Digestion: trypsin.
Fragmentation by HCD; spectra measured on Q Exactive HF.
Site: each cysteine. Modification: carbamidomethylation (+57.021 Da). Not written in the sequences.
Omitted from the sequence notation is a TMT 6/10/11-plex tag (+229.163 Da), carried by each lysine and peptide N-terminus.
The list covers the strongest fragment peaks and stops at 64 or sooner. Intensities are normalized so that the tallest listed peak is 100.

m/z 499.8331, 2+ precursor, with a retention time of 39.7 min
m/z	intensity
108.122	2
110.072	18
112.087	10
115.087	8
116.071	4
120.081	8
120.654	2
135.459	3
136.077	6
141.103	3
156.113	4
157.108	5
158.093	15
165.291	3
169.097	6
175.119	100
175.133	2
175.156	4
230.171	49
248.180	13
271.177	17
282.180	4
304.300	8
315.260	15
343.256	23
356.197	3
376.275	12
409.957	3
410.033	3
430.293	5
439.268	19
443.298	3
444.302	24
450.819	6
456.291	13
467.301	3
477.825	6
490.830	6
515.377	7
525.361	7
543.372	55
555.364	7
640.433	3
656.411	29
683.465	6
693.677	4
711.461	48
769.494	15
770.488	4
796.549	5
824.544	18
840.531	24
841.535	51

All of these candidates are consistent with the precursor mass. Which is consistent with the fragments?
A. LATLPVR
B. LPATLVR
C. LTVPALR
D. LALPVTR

C, LTVPALR. Series b and y, matched ions: 4 for A, 4 for B, 10 for C and 4 for D.

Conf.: 98%
Annotation:
112.087 immonium R-NH3
141.103 internal PA-CO
157.108 y1-H2O
158.093 y1-NH3
169.097 internal PA
175.119 y1
230.171 intact tag
271.177 y2-NH3
282.180 internal PAL
315.260 a1
343.256 b1
439.268 y4-NH3
444.302 b2
456.291 y4
490.830 parent-H2O 2+
515.377 a3
525.361 b3-H2O
543.372 b3
555.364 y5
640.433 b4
656.411 y6
683.465 a5
711.461 b5
796.549 a6
824.544 b6